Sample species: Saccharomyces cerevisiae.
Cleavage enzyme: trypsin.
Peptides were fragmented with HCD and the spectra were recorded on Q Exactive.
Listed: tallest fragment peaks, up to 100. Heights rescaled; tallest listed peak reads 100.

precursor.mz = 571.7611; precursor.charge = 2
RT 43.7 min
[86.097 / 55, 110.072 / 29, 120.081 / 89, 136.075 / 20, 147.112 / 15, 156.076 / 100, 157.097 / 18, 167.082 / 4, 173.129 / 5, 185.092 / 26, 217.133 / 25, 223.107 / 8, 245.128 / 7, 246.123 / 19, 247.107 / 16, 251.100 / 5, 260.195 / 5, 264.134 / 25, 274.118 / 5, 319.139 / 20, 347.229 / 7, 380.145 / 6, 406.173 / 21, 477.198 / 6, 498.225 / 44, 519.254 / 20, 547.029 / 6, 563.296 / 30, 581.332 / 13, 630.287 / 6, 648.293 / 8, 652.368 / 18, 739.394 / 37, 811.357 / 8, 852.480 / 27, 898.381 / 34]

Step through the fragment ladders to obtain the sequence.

In neutral form, the 2+ precursor at m/z 571.7611 has a mass of 1141.508 Da.

From a start of water plus a proton (19.018), the y ions read from the C-terminal end:
y1 156.076: +137.058 = H
y2 319.139: +163.063 = Y
y3 406.173: +87.034 = S
y4 519.254: +113.081 = L/I
y5 648.293: +129.039 = E
y6 811.357: +163.064 = Y
y7 898.381: +87.024 = S
From the final y ion to the full peptide (MH+): 244.13 = a mass that would fit F + P, or L/I + M

Reading, N- to C-terminus: [gap 244.13]SYELSYH (unresolved stretches are given as masses). Mass does not tell L from I, so L stands for either.

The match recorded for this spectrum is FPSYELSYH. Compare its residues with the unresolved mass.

FP weighs 244.121, for the gap of 244.13.
The peptide's calculated mass is 1141.508 Da.

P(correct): 0.99
Peaks accounted for: 86.097 imm L/I; 110.072 imm H; 120.081 imm F; 136.075 imm Y; 156.076 y1; 157.097 internal PS-CO; 167.082 internal PS-H2O; 185.092 internal PS; 217.133 a2; 223.107 internal SY-CO; 245.128 b2; 251.100 internal SY; 319.139 y2; 380.145 internal SYE; 406.173 y3; 477.198 internal PSYE; 498.225 y8++; 519.254 y4; 630.287 y5-H2O; 648.293 y5; 811.357 y6; 898.381 y7